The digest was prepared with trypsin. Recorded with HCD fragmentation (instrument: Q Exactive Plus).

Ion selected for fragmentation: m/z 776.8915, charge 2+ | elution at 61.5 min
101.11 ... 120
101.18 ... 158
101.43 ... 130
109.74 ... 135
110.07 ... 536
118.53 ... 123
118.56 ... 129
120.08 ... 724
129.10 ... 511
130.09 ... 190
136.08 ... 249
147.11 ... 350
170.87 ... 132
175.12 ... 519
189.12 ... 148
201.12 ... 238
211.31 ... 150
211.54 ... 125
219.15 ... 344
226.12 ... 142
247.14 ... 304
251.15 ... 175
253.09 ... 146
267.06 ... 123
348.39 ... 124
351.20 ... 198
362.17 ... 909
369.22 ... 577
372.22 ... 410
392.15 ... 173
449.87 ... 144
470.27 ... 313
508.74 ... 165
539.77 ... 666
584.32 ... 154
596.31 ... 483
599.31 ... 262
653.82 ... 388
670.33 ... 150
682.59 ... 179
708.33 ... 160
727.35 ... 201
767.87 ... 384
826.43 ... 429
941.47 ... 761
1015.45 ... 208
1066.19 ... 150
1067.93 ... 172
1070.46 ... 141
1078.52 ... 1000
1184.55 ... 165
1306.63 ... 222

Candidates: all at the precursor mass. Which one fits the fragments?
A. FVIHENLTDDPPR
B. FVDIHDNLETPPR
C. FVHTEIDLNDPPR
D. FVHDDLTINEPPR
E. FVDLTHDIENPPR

The answer is FVDIHDNLETPPR, option B.

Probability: 99%
Assignments:
175.12,y1
369.22,y3
470.27,y4
599.31,y5
826.43,y7
941.47,y8
1078.52,y9
539.77,y9^2
596.31,y10^2
1306.63,y11
653.82,y11^2
247.14,b2
362.17,b3
727.35,b6
1184.55,b10
219.15,a2
767.87,precursor-H2O^2
251.15,internal IH
253.09,internal HD
110.07,imm(H)
120.08,imm(F)